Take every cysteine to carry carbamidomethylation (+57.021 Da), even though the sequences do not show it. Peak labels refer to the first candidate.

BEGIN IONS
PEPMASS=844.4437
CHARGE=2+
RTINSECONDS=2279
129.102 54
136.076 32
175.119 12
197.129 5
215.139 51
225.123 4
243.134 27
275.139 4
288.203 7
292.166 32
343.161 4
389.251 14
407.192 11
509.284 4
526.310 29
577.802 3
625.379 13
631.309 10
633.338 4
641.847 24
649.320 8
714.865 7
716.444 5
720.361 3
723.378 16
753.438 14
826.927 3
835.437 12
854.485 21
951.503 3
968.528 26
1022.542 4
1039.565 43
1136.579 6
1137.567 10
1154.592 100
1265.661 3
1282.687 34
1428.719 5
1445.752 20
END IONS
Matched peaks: y(1) 175.119, y(2) 288.203, y(3) 389.251, y(4) 526.310, y(5) 625.379, y(6) 753.438, y(7) 854.485, y(8) 968.528, y(9) 1039.565, y(10) 1154.592, y(10)++ 577.802, y(11) 1282.687, y(11)++ 641.847, y(12) 1445.752, y(12)++ 723.378, b(2) 243.134, b(5) 649.320, b(6) 720.361, y(4)-NH3 509.284, y(8)-NH3 951.503, y(9)-NH3 1022.542, y(10)-H2O 1136.579, y(10)-NH3 1137.567, y(11)-NH3 1265.661, y(11)-NH3++ 633.338, y(12)-NH3 1428.719, y(12)-NH3++ 714.865, b(2)-H2O 225.123, b(5)-H2O 631.309, a(2) 215.139, p-H2O++ 835.437, internal YK 292.166, internal YKD 407.192, Imm-Y 136.076
What it could be: {"EIYKDANTQVHTLR": "99%"}
PTMs: none | Cleavages seen: 12 of 13 | Protein: Formin-like protein 2 (FMNL2, Q96PY5) | Precursor neutral mass: 1686.873 Da | Residues whose order the peaks leave open: E1-I2

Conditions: The sample under study is from Homo sapiens. Sample conditions: clinical group: histologically normal; time: adult; material: spinal cord; extract: basic reversed-phase peptide fractionation; method: basic reversed-phase fractionation, LTQ Orbitrap Elite; fraction: 01. Protease used: trypsin. The fragmentation method was HCD.